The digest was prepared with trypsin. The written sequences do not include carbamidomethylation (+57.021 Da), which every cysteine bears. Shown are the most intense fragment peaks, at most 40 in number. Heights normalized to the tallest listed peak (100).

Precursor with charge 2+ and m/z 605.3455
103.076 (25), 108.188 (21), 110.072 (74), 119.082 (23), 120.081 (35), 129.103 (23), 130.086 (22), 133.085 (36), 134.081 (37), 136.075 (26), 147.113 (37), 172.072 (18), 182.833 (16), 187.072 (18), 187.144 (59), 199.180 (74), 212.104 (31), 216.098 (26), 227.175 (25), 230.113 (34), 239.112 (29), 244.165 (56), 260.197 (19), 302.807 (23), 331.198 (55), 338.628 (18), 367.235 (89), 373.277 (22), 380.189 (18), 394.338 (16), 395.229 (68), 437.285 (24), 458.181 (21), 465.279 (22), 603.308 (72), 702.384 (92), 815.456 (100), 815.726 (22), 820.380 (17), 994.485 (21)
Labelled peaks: 147.113 y1, 244.165 y2, 331.198 y3, 603.308 y6, 702.384 y7, 815.456 y8, 395.229 b4, 129.103 y1-H2O, 130.086 y1-NH3, 367.235 a4
Call: (pyro)-QGLILVNSASPK
Confidence in the match: near certain
Precursor mass error: -0.0 ppm | Share of listed intensity explained: 42% | Neutral mass: 1208.676 Da | Order not shown by the fragments: Q1-I4, N7-A9